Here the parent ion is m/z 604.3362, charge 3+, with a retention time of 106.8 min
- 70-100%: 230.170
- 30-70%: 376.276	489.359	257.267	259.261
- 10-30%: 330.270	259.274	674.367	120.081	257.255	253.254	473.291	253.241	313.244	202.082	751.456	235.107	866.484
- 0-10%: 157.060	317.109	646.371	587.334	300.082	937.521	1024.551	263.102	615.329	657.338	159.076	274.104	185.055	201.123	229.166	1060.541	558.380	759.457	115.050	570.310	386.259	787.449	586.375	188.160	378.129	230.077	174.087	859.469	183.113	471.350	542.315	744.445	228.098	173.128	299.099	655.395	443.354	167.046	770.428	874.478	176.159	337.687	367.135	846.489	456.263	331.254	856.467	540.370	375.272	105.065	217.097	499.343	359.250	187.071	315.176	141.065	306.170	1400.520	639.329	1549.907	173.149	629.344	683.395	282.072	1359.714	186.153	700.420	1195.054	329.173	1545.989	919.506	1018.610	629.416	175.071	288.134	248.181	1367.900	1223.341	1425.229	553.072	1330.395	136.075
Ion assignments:
| m/z | ion |
|---|---|
| 120.081 | F immonium |
| 174.087 | a2 |
| 185.055 | b2-NH3 |
| 202.082 | b2 |
| 230.170 | whole tag |
| 274.104 | SAD internal |
| 299.099 | b3-H2O |
| 300.082 | b3-NH3 |
| 317.109 | b3 |
| 329.173 | b4-NH3^2 |
| 337.687 | b4^2 |
| 359.250 | y1-NH3 |
| 376.276 | y1 |
| 378.129 | DFD internal |
| 471.350 | y2-H2O |
| 489.359 | y2 |
| 540.370 | K[TMT6plex]LS-H2O internal |
| 558.380 | K[TMT6plex]LS internal |
| 586.375 | y3-H2O |
| 587.334 | NDK[TMT6plex] internal |
| 629.416 | K[TMT6plex]LSA internal |
| 646.371 | a4 |
| 657.338 | b4-NH3 |
| 674.367 | b4 |
| 700.420 | NDK[TMT6plex]L internal |
| 751.456 | y4 |
| 759.457 | a5 |
| 770.428 | b5-NH3 |
| 787.449 | b5 |
| 846.489 | a6 |
| 856.467 | b6-H2O |
| 866.484 | y5 |
| 874.478 | b6 |
| 919.506 | y6-H2O |
| 937.521 | y6 |
| 1024.551 | y7 |
| 1060.541 | b8 |
ID: SNDK[TMT6plex]LSADFDIK[TMT6plex]
ID confidence: 0.99
Mods: a TMT 6/10/11-plex tag on K4 and a TMT 6/10/11-plex tag on K12 | Matched intensity: 52% | Cleavages seen: 9 of 11 | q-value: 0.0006 | Species: Mytilus galloprovincialis | Order not fixed by the main ion series: S1-N2, F9-D10

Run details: Sample from Mytilus galloprovincialis. Sample conditions: material: oocytes; multiplexed conditions: seawater control, DMSO 1.5 M, ethylene glycol 1.5 M, each cryoprotectant with flash freezing or monitored slow freezing; fraction: 3. Enzymatic digestion was performed using trypsin. These spectra were measured on LTQ Orbitrap Elite.